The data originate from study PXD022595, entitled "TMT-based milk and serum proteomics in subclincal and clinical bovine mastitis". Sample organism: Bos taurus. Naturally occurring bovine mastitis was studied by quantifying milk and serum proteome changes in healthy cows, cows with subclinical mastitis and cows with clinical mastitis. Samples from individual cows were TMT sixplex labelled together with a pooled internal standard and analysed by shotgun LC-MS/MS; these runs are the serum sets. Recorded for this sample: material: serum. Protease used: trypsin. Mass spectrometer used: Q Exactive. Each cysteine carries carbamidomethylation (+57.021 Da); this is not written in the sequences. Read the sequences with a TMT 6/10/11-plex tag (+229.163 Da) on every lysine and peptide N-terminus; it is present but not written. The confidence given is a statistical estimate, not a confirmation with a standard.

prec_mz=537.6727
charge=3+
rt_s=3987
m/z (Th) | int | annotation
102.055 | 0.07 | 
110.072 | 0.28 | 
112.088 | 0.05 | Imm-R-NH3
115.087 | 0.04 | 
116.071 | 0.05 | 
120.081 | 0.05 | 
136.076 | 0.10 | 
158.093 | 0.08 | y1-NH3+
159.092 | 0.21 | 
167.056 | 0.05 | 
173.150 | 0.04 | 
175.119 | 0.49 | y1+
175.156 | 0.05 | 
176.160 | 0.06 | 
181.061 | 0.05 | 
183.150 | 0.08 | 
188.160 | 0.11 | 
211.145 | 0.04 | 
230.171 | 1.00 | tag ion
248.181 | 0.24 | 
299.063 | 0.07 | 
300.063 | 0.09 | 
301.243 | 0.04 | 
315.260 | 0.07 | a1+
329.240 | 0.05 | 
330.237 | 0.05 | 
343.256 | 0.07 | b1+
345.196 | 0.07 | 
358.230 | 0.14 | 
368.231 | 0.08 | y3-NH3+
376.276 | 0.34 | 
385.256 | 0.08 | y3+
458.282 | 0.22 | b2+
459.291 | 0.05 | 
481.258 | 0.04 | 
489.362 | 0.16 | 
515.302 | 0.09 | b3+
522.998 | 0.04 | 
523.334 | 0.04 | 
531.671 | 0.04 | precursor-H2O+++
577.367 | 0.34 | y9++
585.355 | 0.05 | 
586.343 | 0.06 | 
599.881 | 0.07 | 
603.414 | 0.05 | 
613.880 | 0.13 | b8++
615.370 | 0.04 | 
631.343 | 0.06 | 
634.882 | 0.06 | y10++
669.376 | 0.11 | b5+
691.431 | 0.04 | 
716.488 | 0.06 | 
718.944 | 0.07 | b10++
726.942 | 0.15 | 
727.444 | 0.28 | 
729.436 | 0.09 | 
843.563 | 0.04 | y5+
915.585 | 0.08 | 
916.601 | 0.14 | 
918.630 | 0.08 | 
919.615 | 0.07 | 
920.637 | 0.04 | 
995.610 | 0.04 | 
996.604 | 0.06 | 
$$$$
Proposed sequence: LDGPGVTKPLR
Posterior probability: 0.99
Mods: only the fixed ones | Chemical formula: C67[13C]8H129N17[15N]2O19 | Theoretical neutral mass: 1609.9921 Da | Precursor mass error: +2.6 ppm | Explained intensity: 42% | Backbone bonds with an ion: 7 of 10 | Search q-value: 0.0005 | From protein: Coagulation factor XIII A chain (F13A1, F1MW44) | Observed mass: 1609.996 Da | Order not fixed by the main ion series: P4-G5, T7-K8, P9-L10